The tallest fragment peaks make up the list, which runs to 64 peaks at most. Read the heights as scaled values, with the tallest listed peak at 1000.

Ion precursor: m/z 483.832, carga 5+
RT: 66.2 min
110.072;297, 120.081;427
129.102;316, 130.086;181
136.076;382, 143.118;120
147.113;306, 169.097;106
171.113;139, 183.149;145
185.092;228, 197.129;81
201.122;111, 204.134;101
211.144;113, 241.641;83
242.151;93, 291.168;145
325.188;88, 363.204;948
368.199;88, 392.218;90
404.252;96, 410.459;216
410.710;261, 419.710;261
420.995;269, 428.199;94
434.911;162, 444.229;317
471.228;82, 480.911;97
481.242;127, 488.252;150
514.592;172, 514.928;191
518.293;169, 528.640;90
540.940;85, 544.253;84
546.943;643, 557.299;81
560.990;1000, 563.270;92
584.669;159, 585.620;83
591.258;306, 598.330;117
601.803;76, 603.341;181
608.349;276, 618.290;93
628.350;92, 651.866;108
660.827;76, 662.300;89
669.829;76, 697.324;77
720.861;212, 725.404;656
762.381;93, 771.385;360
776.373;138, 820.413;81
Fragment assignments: 546.943 (y14³⁺), 120.081 (F immonium), 136.076 (Y immonium), 771.385 (y13²⁺), 129.102 (y1-H2O), 147.113 (y1), 591.258 (b5), 110.072 (H immonium), 720.861 (y12²⁺), 514.928 (y13³⁺ 13C), 130.086 (y1-NH3), 514.592 (y13³⁺), 488.252 (b4), 291.168 (y3), 481.242 (y12³⁺ 13C), 598.330 (y6), 204.134 (y2), 480.911 (y12³⁺), 404.252 (y4), 428.199 (int(PLNC)), 762.381 (y13-H2O²⁺), 662.300 (b6), 325.188 (int(PLN)), 368.199 (y7²⁺), 471.228 (b4-NH3)
Match: YPLNCADPTSERWFHGHLSGK (0.99)
Chemical formula: C108H155N31O31S; Matched intensity: 41%; Backbone bonds with an ion: 12 of 20; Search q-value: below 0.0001; Protein match: Tyrosine-protein phosphatase non-receptor type 11 (Ptpn11, P35235); Location: 100-120; Neutral mass: 2414.124 Da

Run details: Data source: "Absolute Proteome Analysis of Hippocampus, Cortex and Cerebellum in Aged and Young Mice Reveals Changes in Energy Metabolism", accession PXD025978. Sample origin: Mus musculus. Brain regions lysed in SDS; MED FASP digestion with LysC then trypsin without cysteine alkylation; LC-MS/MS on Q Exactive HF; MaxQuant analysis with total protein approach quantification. The sample: strain: C57BL/10J; extract: SDS lysate, MED FASP LysC and trypsin digest. Cleaved with trypsin. Acquisition details: instrument Q Exactive HF, fragmentation HCD.